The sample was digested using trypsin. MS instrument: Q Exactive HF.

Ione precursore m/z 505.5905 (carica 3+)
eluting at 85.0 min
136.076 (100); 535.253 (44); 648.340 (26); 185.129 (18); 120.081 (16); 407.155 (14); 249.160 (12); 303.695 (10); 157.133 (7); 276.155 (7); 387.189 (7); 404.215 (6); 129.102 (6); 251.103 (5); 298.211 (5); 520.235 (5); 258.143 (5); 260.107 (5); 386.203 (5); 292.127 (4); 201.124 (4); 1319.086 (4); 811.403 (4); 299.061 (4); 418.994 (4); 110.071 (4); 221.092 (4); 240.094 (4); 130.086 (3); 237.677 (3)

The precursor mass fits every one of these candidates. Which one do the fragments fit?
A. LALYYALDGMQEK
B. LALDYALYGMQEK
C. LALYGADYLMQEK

C; LALYGADYLMQEK. Ion types: b and y; matched: 5 for A, 5 for B and 7 for C.

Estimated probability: 99%
Peaks accounted for: y2 +EK 276.155, y3 +Q 404.215, y4 +M 535.253, y5 +L 648.340, y6 +Y 811.403, b2 +LA 185.129, b3 +L 298.211, y1-H2O 129.102, y1-NH3 130.086, y2-H2O 258.143, y3-H2O 386.203, y3-NH3 387.189, a2 157.133, int. YG 221.092, int. MQ 260.107, int. YGA 292.127, int. YGAD 407.155, Y immonium 136.076